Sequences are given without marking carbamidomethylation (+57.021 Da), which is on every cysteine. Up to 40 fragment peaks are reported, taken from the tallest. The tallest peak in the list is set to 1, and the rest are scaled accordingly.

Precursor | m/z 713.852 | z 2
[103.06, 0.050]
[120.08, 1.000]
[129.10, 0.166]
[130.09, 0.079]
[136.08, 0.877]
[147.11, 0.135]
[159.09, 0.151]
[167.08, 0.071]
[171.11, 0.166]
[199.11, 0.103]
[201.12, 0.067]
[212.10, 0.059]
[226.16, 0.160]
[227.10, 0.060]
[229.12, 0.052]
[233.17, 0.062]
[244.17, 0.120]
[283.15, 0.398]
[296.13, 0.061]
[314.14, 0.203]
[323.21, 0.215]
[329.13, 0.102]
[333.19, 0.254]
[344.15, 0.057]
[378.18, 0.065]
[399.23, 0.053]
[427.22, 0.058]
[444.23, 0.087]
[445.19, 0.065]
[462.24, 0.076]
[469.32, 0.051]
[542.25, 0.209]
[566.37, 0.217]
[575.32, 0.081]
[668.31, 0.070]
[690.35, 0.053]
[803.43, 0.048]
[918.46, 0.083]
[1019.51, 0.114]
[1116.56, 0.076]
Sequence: FYPTDIDIEWK
Match confidence: 0.99
Not ruled out: none in contention
PTMs: none; Chemical formula: C69H95N13O20; Theoretical neutral mass: 1425.6816 Da; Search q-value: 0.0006; Observed mass: 1425.689 Da; Termini: one end was not made by the enzyme
Ions assigned:
* 147.11 = y1+ +K
* 333.19 = y2+ +W
* 462.24 = y3+ +E
* 575.32 = y4+ +I
* 690.35 = y5+ +D
* 803.43 = y6+ +I
* 918.46 = y7+ +D
* 1019.51 = y8+ +T
* 1116.56 = y9+ +P
* 129.10 = y1-H2O+
* 130.09 = y1-NH3+
* 444.23 = y3-H2O+
* 283.15 = a2+
* 171.11 = internal-PT-CO
* 199.11 = internal-PT
* 201.12 = internal-DI-CO
* 229.12 = internal-DI
* 296.13 = internal-PTD-H2O
* 314.14 = internal-PTD
* 344.15 = internal-DID
* 427.22 = internal-PTDI
* 445.19 = internal-TDID
* 542.25 = internal-PTDID
* 120.08 = imm. F
* 136.08 = imm. Y
* 159.09 = imm. W

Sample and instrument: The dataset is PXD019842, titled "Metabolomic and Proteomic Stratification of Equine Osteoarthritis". The sample under study is from Equus caballus. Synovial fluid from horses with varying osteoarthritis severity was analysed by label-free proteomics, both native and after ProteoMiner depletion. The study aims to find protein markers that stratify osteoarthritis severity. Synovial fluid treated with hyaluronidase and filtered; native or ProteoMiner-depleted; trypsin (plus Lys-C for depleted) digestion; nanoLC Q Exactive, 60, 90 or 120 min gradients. Sample details: material: synovial fluid; extract: native (no depletion). Proteolytic enzyme: trypsin. Tandem mass spectra were obtained on Q Exactive.